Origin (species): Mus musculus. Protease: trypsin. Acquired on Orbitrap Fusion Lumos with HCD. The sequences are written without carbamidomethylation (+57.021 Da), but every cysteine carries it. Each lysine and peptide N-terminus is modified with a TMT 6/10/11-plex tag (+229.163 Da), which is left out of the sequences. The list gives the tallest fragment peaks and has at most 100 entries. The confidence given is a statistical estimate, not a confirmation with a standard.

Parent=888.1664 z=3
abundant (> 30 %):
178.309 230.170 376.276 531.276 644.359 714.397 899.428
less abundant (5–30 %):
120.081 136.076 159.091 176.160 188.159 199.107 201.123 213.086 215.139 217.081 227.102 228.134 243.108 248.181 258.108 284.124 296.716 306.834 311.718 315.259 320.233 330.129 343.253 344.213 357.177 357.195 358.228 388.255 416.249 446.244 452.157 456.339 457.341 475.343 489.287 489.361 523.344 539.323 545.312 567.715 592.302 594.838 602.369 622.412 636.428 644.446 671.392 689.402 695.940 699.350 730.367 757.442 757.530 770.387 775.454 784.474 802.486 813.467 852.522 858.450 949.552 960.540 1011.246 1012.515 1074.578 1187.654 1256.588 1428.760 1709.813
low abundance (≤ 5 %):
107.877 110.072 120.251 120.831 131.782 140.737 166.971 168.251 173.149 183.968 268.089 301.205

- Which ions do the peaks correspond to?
  376.276: y_1; 475.343: y_2; 622.412: y_3; 358.228: b_1; 714.397: b_4; 813.467: b_5; 960.540: b_6; 1074.578: b_7; 1187.654: b_8; 120.081: imm. F; 230.170: whole tag

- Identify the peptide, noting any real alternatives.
  1. QLQDVFNLLPDASLQEFVK - almost certain, 99%